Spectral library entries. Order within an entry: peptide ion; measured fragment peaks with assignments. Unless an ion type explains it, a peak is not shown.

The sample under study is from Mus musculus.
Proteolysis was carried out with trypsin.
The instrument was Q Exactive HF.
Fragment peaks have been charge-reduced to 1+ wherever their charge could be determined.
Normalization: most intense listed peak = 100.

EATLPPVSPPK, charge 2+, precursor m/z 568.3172
-----
m/z = 147.113; ab = 5; id = y1
m/z = 169.134; ab = 1; id = int. PV-CO
m/z = 173.092; ab = 6; id = a2
m/z = 183.077; ab = 3; id = b2-H2O
m/z = 187.144; ab = 7; id = int. TL-CO
m/z = 197.129; ab = 1; id = int. PV
m/z = 201.087; ab = 7; id = b2
m/z = 215.139; ab = 4; id = int. TL
m/z = 244.166; ab = 7; id = y2
m/z = 284.124; ab = 12; id = b3-H2O
m/z = 302.135; ab = 9; id = b3
m/z = 341.218; ab = 18; id = y3
m/z = 381.212; ab = 5; id = int. PPVS
m/z = 397.208; ab = 3; id = b4-H2O
m/z = 428.249; ab = 6; id = y4
m/z = 559.322; ab = 2; id = p-H2O++
m/z = 624.371; ab = 9; id = y6
m/z = 703.416; ab = 3; id = y7-H2O
m/z = 721.425; ab = 100; id = y7
m/z = 834.509; ab = 3; id = y8
m/z = 935.555; ab = 5; id = y9
-----
Certainty: fairly high